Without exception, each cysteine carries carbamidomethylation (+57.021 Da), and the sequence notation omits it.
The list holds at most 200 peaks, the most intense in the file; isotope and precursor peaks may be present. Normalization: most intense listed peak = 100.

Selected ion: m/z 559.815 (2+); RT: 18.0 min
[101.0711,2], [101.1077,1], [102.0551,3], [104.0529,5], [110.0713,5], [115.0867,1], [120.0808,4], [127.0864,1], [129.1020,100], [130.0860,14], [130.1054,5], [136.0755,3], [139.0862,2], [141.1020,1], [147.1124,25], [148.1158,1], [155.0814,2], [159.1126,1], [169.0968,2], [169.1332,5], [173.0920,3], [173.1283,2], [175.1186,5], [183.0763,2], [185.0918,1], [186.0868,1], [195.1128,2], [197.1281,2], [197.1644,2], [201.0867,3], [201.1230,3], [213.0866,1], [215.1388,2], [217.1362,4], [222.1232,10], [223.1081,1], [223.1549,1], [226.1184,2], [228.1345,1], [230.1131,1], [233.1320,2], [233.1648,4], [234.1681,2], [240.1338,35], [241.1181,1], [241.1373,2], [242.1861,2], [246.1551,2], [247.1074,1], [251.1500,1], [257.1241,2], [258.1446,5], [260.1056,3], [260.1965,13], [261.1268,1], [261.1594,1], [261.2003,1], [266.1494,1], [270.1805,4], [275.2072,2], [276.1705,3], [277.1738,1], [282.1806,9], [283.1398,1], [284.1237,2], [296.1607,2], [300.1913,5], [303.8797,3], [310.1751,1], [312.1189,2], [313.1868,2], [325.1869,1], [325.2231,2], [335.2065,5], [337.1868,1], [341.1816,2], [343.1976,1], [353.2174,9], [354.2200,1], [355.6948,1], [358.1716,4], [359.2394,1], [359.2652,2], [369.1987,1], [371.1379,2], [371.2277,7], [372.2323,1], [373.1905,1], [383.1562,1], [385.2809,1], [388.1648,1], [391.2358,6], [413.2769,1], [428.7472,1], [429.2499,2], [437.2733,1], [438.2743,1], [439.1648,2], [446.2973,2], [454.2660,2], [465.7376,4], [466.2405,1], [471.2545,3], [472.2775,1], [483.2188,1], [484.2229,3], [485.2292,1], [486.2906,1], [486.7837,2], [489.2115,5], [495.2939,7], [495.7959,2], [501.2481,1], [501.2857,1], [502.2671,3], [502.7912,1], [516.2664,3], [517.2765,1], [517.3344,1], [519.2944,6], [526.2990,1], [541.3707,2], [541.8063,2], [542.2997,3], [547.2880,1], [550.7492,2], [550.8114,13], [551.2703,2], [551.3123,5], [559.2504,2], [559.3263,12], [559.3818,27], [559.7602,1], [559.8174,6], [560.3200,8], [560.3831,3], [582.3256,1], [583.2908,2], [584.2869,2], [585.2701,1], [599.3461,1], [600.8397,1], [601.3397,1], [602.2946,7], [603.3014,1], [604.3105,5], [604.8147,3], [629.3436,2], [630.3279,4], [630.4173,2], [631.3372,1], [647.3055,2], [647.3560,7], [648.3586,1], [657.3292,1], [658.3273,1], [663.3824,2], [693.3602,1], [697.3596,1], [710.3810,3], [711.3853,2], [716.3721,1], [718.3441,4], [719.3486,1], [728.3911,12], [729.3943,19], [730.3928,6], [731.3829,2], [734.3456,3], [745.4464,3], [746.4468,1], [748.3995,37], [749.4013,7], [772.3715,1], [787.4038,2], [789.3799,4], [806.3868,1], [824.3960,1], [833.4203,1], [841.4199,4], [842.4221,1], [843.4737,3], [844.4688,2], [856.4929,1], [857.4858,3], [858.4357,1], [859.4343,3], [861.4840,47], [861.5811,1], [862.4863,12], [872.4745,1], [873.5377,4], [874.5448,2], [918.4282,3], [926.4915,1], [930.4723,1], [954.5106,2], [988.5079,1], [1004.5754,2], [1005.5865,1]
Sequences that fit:
1. EKLTQQMIK: near certain, 99%
Chemical formula: C48H87N13O15S
Calculated mass: 1117.6165 Da
Intensity explained: 59%
Bonds covered: 8 of 8
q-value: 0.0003
Organism: Homo sapiens
Annotation: {"101.0711": "immonium Q", "101.1077": "immonium K", "102.0551": "a1", "104.0529": "immonium M", "129.1020": "y1-H2O", "130.0860": "y1-NH3", "130.1054": "y1-H2O+i", "147.1124": "y1", "148.1158": "y1+i", "197.1281": "int(LT-H2O)", "215.1388": "int(LT)", "230.1131": "int(TQ)", "240.1338": "b2-H2O", "241.1181": "b2-NH3", "241.1373": "b2-H2O+i", "242.1861": "y2-H2O", "257.1241": "int(QQ)", "258.1446": "b2", "260.1056": "int(QM)", "260.1965": "y2", "261.2003": "y2+i", "325.1869": "int(LTQ-H2O)", "343.1976": "int(LTQ)", "353.2174": "b3-H2O", "354.2200": "b3-H2O+i", "355.6948": "b6-H2O^2", "358.1716": "int(TQQ)", "371.2277": "b3", "372.2323": "b3+i", "373.1905": "int(QMI)", "388.1648": "int(QQM)", "391.2358": "y3", "454.2660": "b4-H2O", "471.2545": "int(LTQQ)", "472.2775": "b4", "486.2906": "y8-H2O^2", "486.7837": "y8-NH3^2", "489.2115": "int(TQQM)", "495.2939": "y8^2", "495.7959": "y8^2+i", "501.2481": "int(QQMI)", "501.2857": "y4-H2O", "502.2671": "y4-NH3", "519.2944": "y4", "550.8114": "p-H2O^2", "551.3123": "p-H2O^2+i", "559.8174": "p^2", "560.3200": "p^2+i", "582.3256": "b5-H2O", "630.3279": "y5-NH3", "631.3372": "y5-NH3+i", "647.3560": "y5", "648.3586": "y5+i", "710.3810": "b6-H2O", "711.3853": "b6-H2O+i", "728.3911": "b6", "748.3995": "y6", "749.4013": "y6+i", "841.4199": "b7-H2O", "842.4221": "b7-H2O+i", "843.4737": "y7-H2O", "859.4343": "b7", "861.4840": "y7", "862.4863": "y7+i", "954.5106": "b8-H2O"}

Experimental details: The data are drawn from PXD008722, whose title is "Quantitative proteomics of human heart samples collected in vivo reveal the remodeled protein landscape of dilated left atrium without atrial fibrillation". Sampled organism(s): Homo sapiens. The proteins were cleaved with trypsin. Spectra were recorded on Q Exactive using HCD fragmentation.